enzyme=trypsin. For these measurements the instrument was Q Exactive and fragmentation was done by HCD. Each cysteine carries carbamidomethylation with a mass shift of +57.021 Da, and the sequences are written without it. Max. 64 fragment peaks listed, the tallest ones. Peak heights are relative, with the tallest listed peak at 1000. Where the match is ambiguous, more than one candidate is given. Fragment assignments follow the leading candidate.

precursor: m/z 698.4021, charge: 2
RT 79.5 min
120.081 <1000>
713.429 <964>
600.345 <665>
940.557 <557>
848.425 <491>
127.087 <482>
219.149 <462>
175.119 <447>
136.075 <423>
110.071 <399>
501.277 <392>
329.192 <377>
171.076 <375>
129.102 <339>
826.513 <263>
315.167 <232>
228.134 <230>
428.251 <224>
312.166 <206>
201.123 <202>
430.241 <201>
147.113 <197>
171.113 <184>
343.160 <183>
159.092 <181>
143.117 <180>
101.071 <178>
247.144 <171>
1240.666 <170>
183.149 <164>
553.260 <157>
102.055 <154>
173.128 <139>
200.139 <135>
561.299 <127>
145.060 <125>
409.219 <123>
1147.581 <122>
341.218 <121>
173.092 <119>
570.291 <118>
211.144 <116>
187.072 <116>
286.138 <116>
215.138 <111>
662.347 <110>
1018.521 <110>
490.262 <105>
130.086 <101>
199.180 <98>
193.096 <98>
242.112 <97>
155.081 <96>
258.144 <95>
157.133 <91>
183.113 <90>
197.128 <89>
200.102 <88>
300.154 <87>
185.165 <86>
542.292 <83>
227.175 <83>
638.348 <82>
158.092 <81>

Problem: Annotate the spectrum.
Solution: 143.117 = a_2 | 158.092 = y_1-NH3 | 171.113 = b_2 | 175.119 = y_1 | 258.144 = a_3 | 286.138 = b_3 | 312.166 = y_3-NH3 | 315.167 = a_4 | 329.192 = y_3 | 341.218 = INI internal | 343.160 = b_4 | 430.241 = y_4 | 501.277 = y_5 | 542.292 = a_6 | 553.260 = b_6-NH3 | 570.291 = b_6 | 600.345 = y_6 | 713.429 = y_7 | 826.513 = y_8 | 940.557 = y_9

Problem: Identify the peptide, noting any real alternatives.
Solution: LGN[+0.9840]GINIIVATPGR (confidence 99%)

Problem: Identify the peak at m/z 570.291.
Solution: m/z 570.291 corresponds to b_6, i.e. the first 6 residues (LGNGIN), charge 1+.

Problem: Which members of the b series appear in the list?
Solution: b2, b3, b4 and b6.

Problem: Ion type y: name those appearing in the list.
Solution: y1, y3, y4, y5, y6, y7, y8 and y9.